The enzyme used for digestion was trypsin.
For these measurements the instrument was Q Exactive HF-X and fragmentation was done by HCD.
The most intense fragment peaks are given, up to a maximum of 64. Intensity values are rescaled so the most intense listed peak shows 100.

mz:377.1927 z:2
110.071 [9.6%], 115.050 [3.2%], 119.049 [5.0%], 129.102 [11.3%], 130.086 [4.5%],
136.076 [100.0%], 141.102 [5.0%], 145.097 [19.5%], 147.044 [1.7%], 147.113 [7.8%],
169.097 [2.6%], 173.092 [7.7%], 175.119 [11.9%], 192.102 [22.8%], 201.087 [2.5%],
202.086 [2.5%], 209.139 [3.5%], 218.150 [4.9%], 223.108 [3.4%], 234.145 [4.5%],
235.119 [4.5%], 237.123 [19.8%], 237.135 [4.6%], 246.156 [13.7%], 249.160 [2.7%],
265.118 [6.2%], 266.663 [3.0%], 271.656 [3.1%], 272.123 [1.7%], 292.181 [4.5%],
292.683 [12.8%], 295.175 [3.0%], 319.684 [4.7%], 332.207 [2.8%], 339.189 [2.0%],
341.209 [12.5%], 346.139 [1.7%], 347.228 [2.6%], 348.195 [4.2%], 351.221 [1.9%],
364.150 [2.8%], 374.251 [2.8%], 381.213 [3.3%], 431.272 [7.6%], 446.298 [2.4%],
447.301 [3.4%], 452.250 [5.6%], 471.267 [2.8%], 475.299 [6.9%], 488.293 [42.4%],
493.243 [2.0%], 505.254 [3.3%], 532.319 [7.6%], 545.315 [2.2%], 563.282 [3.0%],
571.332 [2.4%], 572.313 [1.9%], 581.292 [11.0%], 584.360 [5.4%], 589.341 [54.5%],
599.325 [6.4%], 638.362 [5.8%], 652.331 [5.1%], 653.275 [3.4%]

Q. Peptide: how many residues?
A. The peptide is 7 residues long.

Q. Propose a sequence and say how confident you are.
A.
#1 TAEAYAK [high, 99%]

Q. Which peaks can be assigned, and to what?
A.
| m/z | ion |
|---|---|
| 129.102 | y1-H2O |
| 130.086 | y1-NH3 |
| 136.076 | Y immonium |
| 145.097 | a2 |
| 147.113 | y1 |
| 173.092 | b2 |
| 218.150 | y2 |
| 272.123 | int. AEA |
| 346.139 | int. EAY-H2O |
| 364.150 | int. EAY |
| 381.213 | y3 |
| 452.250 | y4 |
| 563.282 | y5-H2O |
| 581.292 | y5 |
| 652.331 | y6 |

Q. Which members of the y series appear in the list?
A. y1, y2, y3, y4, y5 and y6.

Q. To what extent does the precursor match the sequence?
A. Using the theoretical m/z of 377.1925, one obtains an error of +0.5 ppm.

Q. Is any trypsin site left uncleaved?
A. None.

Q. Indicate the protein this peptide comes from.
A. Peroxidase (A0A0F7SN55), residues 332 to 338.